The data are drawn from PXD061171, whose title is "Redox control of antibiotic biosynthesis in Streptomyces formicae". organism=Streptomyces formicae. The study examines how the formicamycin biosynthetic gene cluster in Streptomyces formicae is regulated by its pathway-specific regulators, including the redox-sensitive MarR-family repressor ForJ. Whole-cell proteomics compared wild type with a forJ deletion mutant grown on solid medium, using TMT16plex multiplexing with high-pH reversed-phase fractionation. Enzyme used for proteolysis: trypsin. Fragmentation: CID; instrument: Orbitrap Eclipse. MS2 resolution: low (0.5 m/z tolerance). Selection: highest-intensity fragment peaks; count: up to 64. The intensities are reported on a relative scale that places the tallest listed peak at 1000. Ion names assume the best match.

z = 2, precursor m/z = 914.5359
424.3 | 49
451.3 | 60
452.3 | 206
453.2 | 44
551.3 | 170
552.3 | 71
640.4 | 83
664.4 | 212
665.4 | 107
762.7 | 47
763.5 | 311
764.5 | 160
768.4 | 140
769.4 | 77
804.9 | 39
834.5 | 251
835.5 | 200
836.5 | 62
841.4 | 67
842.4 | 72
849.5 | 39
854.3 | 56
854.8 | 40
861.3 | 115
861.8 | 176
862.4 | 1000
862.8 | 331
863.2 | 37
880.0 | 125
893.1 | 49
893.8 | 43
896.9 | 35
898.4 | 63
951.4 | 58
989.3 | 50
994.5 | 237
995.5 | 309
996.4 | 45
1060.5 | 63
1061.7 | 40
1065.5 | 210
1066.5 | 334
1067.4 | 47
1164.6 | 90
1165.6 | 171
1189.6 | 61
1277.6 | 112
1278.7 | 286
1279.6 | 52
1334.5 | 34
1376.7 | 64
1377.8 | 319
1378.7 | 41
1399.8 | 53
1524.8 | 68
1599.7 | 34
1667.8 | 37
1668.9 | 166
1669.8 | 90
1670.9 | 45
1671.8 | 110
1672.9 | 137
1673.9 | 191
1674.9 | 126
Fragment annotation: 640.4 y6; 768.4 y8 +GA; 994.5 y10 +PE; 1065.5 y11 +A; 1164.6 y12 +V; 1277.6 y13 +L; 1376.7 y14 +V; 452.3 b1 +(+304.21)-F; 551.3 b2 +V; 664.4 b3 +L; 763.5 b4 +V; 834.5 b5 +A; 1060.5 b7 +PE; 424.3 a1; 453.2 b1 13C; 552.3 b2 13C; 665.4 b3 13C; 764.5 b4 13C; 769.4 y8 13C; 1061.7 b7 13C
Ranked matches:
  (+304.21)-FVLVAPEGAPLPTGR - 0.99
Molecular formula: C79[13C]7H139N19[15N]2O22; Error: -0.4 ppm; Matched intensity: 33%; Bond coverage: 7 of 14; Organism: Streptomyces formicae; Precursor neutral mass: 1827.057 Da; Stretches of unproven order: P6-E7, G8-A9, P10-R15